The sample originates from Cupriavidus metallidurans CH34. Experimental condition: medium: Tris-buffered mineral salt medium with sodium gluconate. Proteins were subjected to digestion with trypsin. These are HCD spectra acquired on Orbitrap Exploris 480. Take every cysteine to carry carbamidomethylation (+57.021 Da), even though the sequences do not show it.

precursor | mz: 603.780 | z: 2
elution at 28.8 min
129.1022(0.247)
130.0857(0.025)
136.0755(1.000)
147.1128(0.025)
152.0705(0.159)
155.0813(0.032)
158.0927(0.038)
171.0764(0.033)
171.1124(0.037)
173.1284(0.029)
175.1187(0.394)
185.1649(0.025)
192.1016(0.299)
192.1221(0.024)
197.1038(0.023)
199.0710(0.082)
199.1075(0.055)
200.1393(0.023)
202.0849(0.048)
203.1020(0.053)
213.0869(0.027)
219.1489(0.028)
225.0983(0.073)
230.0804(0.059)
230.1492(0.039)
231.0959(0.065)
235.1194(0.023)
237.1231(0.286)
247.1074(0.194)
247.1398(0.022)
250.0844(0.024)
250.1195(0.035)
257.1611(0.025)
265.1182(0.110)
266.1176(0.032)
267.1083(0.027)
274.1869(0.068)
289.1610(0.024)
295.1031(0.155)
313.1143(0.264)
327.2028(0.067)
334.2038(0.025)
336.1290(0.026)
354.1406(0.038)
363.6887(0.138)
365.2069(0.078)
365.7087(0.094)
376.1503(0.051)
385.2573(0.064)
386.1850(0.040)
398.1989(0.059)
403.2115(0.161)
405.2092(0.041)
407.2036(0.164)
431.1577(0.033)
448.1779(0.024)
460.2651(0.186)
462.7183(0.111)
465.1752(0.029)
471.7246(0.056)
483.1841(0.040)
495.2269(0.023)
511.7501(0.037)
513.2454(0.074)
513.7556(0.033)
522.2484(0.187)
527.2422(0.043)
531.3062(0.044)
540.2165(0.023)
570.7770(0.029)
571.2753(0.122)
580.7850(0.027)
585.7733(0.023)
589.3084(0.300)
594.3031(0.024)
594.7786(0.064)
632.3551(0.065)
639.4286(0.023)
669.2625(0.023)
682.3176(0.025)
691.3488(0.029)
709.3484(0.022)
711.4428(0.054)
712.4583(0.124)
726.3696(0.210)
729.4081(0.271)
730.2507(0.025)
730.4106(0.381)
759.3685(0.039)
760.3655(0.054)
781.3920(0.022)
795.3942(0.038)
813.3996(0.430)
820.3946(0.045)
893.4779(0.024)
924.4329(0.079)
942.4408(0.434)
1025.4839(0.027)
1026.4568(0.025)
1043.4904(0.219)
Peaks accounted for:
175.12,y1
274.19,y2
460.27,y3
589.31,y4
726.37,y5
363.69,y5++
813.40,y6
407.20,y6++
942.44,y7
471.72,y7++
1043.49,y8
522.25,y8++
265.12,b2
158.09,y1-NH3
257.16,y2-NH3
795.39,y6-H2O
398.20,y6-H2O++
924.43,y7-H2O
462.72,y7-H2O++
1025.48,y8-H2O
1026.46,y8-NH3
513.25,y8-H2O++
247.11,b2-H2O
376.15,b3-H2O
237.12,a2
594.78,prec-H2O++
197.10,internal SH-CO
203.10,internal TE-CO
213.09,internal TE-H2O
225.10,internal SH
231.10,internal TE
267.11,internal HE
336.13,internal ESH-H2O
354.14,internal ESH
483.18,internal ESHE
540.22,internal SHEW
136.08,immonium Y
Best hit: YTESHEWVR
Match confidence: 99%
Runners-up: nothing close
Formula: C54H75N15O17; Monoisotopic mass: 1205.5465 Da; Intensity explained: 56%; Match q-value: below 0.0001; Neutral mass: 1205.545 Da; Order not shown by the fragments: none